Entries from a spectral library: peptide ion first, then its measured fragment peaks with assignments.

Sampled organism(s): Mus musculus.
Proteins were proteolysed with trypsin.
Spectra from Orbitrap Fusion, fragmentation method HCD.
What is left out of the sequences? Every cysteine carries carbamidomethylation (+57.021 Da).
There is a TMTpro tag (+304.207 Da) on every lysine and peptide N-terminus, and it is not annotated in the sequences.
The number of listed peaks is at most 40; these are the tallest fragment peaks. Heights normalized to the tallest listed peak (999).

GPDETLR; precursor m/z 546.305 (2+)
```
173.502|999,
936.489|694,
175.119|602 = y1,
931.466|601,
935.485|575,
518.295|490 = y4,
934.476|487,
930.470|447,
110.072|246,
703.360|241 = b4,
804.411|222 = b5,
919.468|198,
323.226|194,
913.437|177,
574.316|167 = b3,
389.251|164 = y3,
477.893|150,
173.493|136,
120.081|132,
1042.184|132,
1041.279|130,
376.108|124,
235.721|123,
267.098|122,
288.204|121 = y2,
366.305|121,
193.820|119,
138.569|115,
209.787|113,
451.238|110,
208.245|105,
142.364|93,
102.055|91 = immonium E,
120.959|82,
104.352|78,
123.697|74,
101.670|68,
103.886|59
```
Probability: 95%

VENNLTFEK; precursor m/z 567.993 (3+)
```
451.321|999 = y1,
634.375|397,
761.413|372 = b4,
732.423|346,
136.076|334,
1009.486|232,
173.129|230,
692.427|225,
535.306|213,
404.284|189 = b1,
580.364|189 = y2,
305.215|185 = whole tag,
149.569|183,
647.370|179 = b3,
727.433|178 = y3,
149.558|166,
562.354|161 = y2-H2O,
614.385|144,
533.327|143 = b2,
120.081|141 = immonium F,
201.124|140,
579.378|135,
765.417|135,
490.296|129,
230.171|122,
845.506|117,
828.480|113 = y4,
595.376|111,
104.053|106,
149.549|95,
149.579|93,
186.088|84,
603.382|83,
346.717|73,
606.379|69,
957.535|69 = b6-H2O,
388.289|69,
376.289|66 = a1,
538.356|65,
102.055|63 = immonium E
```
Probability: 99%

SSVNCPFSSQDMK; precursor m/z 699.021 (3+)
```
1109.549|999,
909.433|695,
178.065|434,
451.322|314 = y1,
852.422|293 = b5,
1022.518|288,
564.316|285,
322.188|262,
289.097|253,
692.392|230 = b4,
808.387|222,
679.342|210,
175.119|200,
697.389|192 = y3,
582.363|186 = y2,
578.349|170 = b3,
217.134|158,
173.496|155,
376.129|154,
272.071|145,
358.119|144,
667.362|141,
181.061|131,
824.429|117 = a5,
1220.582|108,
761.413|106,
1237.585|94,
426.715|88,
479.281|87 = b2,
1091.539|86,
1236.578|85,
198.088|81,
1241.594|77,
999.515|77 = y6,
161.038|71,
341.092|67,
912.477|67 = y5,
381.211|67,
451.232|66,
230.171|65
```
Probability: 99%

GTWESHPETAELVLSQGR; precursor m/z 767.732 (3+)
```
1299.698|999 = y12,
173.499|621,
110.072|610 = immonium H,
865.443|511 = b5,
778.411|338 = b4,
1073.596|319 = y10,
972.551|298 = y9,
1202.644|233 = y11,
847.430|202 = b5-H2O,
659.387|181 = y6,
901.517|172 = y8,
560.318|142 = y5,
1374.761|137,
227.104|134 = internal PE,
1378.782|133,
487.757|129,
463.287|127 = b2,
517.312|122,
974.509|118 = a6,
772.473|117 = y7,
1002.505|115 = b6,
765.364|114 = b11++,
649.359|95,
199.109|94 = internal PE-CO,
501.757|93 = b6++,
447.232|87 = y4,
656.322|86 = b9-H2O++,
1074.039|86,
650.349|85 = y12++,
328.151|81 = internal PET,
476.661|79,
614.803|78 = b8++,
1281.699|76 = y12-H2O,
451.323|76,
225.099|74 = internal SH,
837.453|70,
745.376|67,
1766.015|67,
1373.768|63,
1214.531|61
```
Probability: 99%

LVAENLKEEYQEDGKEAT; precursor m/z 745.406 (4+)
```
688.943|999 = b7++,
817.987|995 = b9++,
831.492|886 = b5,
388.289|862,
173.496|673,
517.369|641 = b2,
717.449|610 = b4,
305.216|602 = whole tag,
753.465|578 = b8++,
136.076|567 = immonium Y,
588.406|555 = b3,
451.322|428,
418.300|404 = b1,
809.473|337 = y5,
230.171|317,
899.520|296 = b10++,
562.353|284 = internal KE,
102.055|245 = y1-H2O,
734.402|239 = internal EDGK,
173.506|220,
619.376|213 = internal GKE,
323.227|210,
863.448|200,
564.407|191,
241.082|188,
194.648|188,
292.130|170 = internal YQ,
691.402|169 = internal KEE,
885.519|167,
975.507|164,
605.359|153 = internal DGK,
416.249|147,
924.500|147 = y6,
490.333|146 = internal GK,
944.571|139 = b6,
685.715|139,
680.433|137 = b7-NH3++,
110.072|137,
803.983|132,
845.435|130
```
Probability: 99%